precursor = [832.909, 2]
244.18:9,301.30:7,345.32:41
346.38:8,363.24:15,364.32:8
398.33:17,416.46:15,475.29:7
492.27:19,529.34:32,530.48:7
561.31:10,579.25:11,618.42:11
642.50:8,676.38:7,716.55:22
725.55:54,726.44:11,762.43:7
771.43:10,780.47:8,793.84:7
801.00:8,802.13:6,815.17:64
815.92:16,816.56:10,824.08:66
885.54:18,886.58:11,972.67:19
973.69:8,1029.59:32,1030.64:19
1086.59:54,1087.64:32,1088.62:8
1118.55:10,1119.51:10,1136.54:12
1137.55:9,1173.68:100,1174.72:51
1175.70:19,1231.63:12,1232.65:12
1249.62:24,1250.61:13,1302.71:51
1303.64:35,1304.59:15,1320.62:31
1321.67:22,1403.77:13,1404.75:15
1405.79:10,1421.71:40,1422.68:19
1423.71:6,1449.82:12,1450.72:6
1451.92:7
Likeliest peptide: NTFESGGSNEIIATPK
Posterior probability: 99%
Next best: none
Formula: C71H113N19O27 | Calculated monoisotopic mass: 1663.8053 Da | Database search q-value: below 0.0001 | Measured neutral mass: 1663.803 Da
Fragment ions:
  1173.68 y12
  824.08 prec-18^2
  1086.59 y11
  725.55 y14^2
  1174.72 y12 13C
  1302.71 y13
  345.32 y3
  1421.71 b14
  1303.64 y13 13C
  1087.64 y11 13C
  529.34 y5
  1029.59 y10
  1320.62 b13
  1249.62 b12
  716.55 y14-18^2
  1321.67 b13 13C
  492.27 b4
  1422.68 b14 13C
  972.67 y9
  1030.64 y10 13C
  885.54 y8
  398.33 y4-18
  416.46 y4
  363.24 b3
  1404.75 b14-17
  1403.77 b14-18
  1250.61 b12 13C
  1136.54 b11
  1449.82 y14
  1231.63 b12-18
  886.58 y8 13C
  579.25 b5
  618.42 b6-18
  1118.55 b11-18
  771.43 y7
  1405.79 b14-17 13C
  561.31 b5-18
  244.18 y2
  1137.55 b11 13C
  642.50 y6
  780.47 b8
  973.69 y9 13C
  475.29 b4-17
  676.38 b7-17
  530.48 y5 13C
  762.43 b8-18
  1450.72 y14 13C

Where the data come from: The study covers Bathymodiolus thermophilus and Bathymodiolus azoricus. The sample: material: gill tissue. Digest: trypsin. Low-resolution MS/MS; allow 0.5 m/z on fragment masses.